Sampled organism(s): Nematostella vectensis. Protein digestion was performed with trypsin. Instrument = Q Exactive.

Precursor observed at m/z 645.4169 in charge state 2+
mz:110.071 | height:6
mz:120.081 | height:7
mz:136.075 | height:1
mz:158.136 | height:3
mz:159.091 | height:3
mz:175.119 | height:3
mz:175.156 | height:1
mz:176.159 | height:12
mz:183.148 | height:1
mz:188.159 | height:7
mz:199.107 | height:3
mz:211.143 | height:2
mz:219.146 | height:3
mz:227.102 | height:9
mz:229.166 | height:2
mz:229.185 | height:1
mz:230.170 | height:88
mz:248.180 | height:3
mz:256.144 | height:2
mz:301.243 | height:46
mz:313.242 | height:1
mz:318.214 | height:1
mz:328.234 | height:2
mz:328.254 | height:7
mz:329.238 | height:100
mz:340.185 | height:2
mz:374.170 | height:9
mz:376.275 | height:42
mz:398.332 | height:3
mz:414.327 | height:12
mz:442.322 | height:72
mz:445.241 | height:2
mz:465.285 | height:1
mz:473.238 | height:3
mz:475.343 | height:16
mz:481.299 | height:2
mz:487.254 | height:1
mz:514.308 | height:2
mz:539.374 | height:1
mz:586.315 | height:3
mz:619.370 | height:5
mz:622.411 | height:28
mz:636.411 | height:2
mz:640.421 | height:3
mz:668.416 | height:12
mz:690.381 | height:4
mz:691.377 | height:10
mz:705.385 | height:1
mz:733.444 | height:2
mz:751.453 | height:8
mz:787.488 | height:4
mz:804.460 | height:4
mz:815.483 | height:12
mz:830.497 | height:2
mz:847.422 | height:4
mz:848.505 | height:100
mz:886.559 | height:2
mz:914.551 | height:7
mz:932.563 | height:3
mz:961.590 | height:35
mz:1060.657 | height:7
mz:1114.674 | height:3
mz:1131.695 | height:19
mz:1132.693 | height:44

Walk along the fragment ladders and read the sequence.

The 2+ precursor at m/z 645.4169 corresponds to a neutral mass of 1288.819 Da.

y series read C-terminus first; origin at water plus a proton (19.018):
y1 376.275: +357.257 = K(+229.16)
y2 475.343: +99.068 = V
y3 622.411: +147.068 = F
y4 751.453: +129.042 = E
y5 848.505: +97.052 = P
y6 961.590: +113.085 = L/I
Gap between the last y ion and the whole peptide (MH+): 328.24 = V with the terminal +229.16

The b ladder begins at 1.007 (a proton) and is read from the N-terminus:
b1 329.238: +328.231 = V with the terminal +229.16
b2 442.322: +113.084 = L/I
b3 539.374: +97.052 = P
b4 668.416: +129.042 = E
b5 815.483: +147.067 = F
b6 914.551: +99.068 = V
The last b ion falls 357.26 short of MH+ minus water, which corresponds to K(+229.16)

The matched sequence, [TMT6plex]-VLPEFVK[TMT6plex], has a theoretical mass of 1288.816 Da. The steps do not tell L from I, so the letters chosen there are not shown by the ladders.

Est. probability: 99%
Interpreted peaks: 848.505 (y5); 329.238 (b1); 230.170 (intact tag); 442.322 (b2); 301.243 (a1); 376.275 (y1); 961.590 (y6); 622.411 (y3); 475.343 (y2); 668.416 (b4); 815.483 (b5); 414.327 (a2); 227.102 (internal PE); 374.170 (internal PEF); 751.453 (y4); 914.551 (b6); 120.081 (F immonium); 787.488 (a5); 473.238 (internal PEFV); 199.107 (internal PE-CO); 640.421 (a4); 481.299 (y6(2+)); 830.497 (y5-H2O); 340.185 (internal LPE); 886.559 (a6); 636.411 (parent-H2O(2+)); 211.143 (internal LP); 733.444 (y4-H2O); 183.148 (internal LP-CO); 487.254 (internal LPEF); 539.374 (b3)